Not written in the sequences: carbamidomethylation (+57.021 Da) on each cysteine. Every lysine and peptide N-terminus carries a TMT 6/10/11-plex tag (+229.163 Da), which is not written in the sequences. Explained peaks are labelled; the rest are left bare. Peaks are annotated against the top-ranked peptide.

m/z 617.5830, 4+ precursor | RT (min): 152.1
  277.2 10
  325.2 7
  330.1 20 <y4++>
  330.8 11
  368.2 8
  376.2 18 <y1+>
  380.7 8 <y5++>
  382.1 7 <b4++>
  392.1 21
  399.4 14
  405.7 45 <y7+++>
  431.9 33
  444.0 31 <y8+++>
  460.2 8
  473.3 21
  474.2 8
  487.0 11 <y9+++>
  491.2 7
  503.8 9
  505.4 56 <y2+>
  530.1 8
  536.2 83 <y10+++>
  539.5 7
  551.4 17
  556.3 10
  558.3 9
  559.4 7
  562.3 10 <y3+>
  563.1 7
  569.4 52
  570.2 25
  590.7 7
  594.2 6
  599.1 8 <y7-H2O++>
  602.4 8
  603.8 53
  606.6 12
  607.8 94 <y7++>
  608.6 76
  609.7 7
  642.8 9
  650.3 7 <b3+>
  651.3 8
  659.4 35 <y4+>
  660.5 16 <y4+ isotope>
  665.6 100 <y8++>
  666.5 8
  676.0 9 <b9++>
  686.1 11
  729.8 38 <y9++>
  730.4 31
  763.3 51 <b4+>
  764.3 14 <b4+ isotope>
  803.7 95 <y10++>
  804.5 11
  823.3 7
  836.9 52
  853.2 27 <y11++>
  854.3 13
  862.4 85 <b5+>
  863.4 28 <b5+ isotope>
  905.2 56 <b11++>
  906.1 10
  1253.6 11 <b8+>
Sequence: MCEIVFEDPKTPGEK - 0.99
Theoretical neutral mass: 2466.3107 Da; Intensity explained: 61%; Backbone bonds with an ion: 12 of 14; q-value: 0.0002; Neutral mass: 2466.303 Da

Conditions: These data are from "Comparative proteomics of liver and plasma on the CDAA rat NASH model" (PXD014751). The material is from Rattus norvegicus. enzyme=trypsin. Run on Orbitrap Fusion Lumos, fragmented with CID. MS2 resolution: low (0.5 m/z tolerance).